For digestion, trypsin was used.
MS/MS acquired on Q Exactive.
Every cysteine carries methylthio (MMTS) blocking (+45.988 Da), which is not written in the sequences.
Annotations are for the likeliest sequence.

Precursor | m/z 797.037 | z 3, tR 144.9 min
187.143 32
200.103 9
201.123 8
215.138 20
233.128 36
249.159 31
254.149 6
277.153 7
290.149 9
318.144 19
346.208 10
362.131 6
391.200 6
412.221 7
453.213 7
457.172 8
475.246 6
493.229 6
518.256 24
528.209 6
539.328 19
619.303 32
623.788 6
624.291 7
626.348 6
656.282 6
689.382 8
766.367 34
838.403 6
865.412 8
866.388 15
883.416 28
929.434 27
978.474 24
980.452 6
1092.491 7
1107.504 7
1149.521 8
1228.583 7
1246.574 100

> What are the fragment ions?
346.208 → y4
518.256 → y6
619.303 → y7
766.367 → y8
929.434 → y9
1092.491 → y10
1149.521 → y11
1246.574 → y12
623.788 → y12 2+
277.153 → b2
493.229 → b4
656.282 → b5
883.416 → b7
201.123 → y2-NH3
865.412 → b7-H2O
866.388 → b7-NH3
249.159 → a2
200.103 → internal GAA
318.144 → internal YPG
624.291 → y12 2+ M+1

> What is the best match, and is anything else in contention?
YLDTYLNPYPGYYFTGDGAAK (firm, 99%)

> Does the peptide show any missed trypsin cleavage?
Count: 0.

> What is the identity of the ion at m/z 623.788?
The peak at m/z 623.788 is y12 2+: the last 12 residues (PGYYFTGDGAAK), charge 2+.